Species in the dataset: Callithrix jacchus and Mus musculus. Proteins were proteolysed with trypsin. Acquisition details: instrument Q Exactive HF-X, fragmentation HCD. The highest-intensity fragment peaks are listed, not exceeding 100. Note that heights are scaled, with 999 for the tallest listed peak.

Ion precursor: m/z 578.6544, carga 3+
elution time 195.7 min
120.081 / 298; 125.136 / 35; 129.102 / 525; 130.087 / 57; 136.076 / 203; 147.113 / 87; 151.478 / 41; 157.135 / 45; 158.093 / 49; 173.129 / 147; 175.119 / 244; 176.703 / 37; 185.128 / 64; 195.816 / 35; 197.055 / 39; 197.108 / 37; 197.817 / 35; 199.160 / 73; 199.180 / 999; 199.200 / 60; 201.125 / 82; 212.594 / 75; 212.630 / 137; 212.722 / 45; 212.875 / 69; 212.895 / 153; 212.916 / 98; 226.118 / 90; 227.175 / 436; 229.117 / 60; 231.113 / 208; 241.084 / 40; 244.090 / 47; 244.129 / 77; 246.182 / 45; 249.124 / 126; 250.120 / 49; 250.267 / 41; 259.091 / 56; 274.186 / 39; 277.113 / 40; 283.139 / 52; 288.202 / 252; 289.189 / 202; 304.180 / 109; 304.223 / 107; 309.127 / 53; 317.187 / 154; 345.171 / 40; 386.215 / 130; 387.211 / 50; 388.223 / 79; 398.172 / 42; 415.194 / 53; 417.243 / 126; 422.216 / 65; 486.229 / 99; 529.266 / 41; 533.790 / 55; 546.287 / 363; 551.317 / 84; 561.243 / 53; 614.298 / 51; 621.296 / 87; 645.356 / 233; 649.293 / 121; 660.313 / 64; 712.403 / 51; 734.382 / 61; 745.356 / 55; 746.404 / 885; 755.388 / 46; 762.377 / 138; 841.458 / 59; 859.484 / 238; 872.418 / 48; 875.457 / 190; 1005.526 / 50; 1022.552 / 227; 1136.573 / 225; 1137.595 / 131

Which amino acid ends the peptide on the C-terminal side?
Arginine (R).

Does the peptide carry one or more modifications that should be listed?
No reportable modification.

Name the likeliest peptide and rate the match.
* ILAGDKNYITVEELR [firm, 99%]

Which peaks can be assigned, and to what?
175.119 y1
288.202 y2
417.243 y3
546.287 y4
645.356 y5
746.404 y6
859.484 y7
1022.552 y8
227.175 b2
712.403 b7
875.457 b8
158.093 y1-NH3
529.266 y4-NH3
1005.526 y8-NH3
199.180 a2
157.135 internal LA-CO
173.129 internal TV-CO
185.128 internal LA
201.125 internal TV
229.117 internal VE
244.129 internal DK
259.091 internal EE
415.194 internal GDKN
136.076 immonium Y

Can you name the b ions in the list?
b2, b7 and b8.

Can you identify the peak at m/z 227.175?
The annotation at m/z 227.175 is b2, which stands for the first 2 residues (IL), charge 1+.

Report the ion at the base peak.
The ion a2 accounts for m/z 199.180: the first 2 residues (IL), charge 1+, minus CO.